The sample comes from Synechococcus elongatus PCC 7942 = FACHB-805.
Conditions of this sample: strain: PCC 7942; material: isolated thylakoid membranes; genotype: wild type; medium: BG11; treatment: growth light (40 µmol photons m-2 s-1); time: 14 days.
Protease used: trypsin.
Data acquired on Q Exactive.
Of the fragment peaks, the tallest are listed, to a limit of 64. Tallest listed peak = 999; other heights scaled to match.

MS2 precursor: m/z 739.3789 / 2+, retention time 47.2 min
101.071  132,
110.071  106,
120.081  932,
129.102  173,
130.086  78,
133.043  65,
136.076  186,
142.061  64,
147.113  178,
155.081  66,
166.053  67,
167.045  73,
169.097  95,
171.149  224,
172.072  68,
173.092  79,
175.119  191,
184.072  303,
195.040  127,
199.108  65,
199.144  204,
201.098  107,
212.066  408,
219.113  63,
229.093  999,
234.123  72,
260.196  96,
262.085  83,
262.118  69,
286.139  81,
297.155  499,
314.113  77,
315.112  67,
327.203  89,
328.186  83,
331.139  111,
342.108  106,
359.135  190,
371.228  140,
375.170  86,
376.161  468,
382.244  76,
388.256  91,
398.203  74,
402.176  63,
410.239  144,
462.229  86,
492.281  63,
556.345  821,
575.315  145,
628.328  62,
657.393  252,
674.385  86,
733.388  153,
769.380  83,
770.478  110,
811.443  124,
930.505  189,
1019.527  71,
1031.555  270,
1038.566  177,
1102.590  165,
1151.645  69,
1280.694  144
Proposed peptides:
1. NNFATC[Carbamidomethyl]LTPAQLK, 0.99
PTMs: carbamidomethylation on C6
Chemical formula: C64H104N18O20S
Theoretical neutral mass: 1476.7395 Da
Error: +2.5 ppm
Intensity explained: 67%
Bond coverage: 10 of 12
Protein: Phosphate-binding protein (Synpcc7942_2444, Q31KE5)
Taxon: Synechococcus elongatus
Measured neutral mass: 1476.743 Da
Order taken from the database: P9-A10
Explained peaks: 229.093 = b2; 120.081 = immonium F; 556.345 = y5; 297.155 = int. PAQ; 376.161 = b3; 212.066 = b2-NH3; 1031.555 = y9; 657.393 = y6; 359.135 = b3-NH3; 930.505 = y8; 147.113 = y1; 129.102 = y1-H2O; 1102.590 = y10; 410.239 = int. PAQL; 371.228 = y3-NH3; 101.071 = immonium Q; 770.478 = y7; 201.098 = a2; 260.196 = y2; 169.097 = int. PA; 388.256 = y3; 375.170 = int. TC[Carbamidomethyl]L; 262.085 = int. TC[Carbamidomethyl]; 173.092 = int. AT; 130.086 = y1-NH3; 398.203 = int. TPAQ; 234.123 = int. NF-CO; 262.118 = int. NF; 155.081 = int. AT-H2O; 133.043 = immonium C(cam); 199.108 = int. TP; 219.113 = int. FA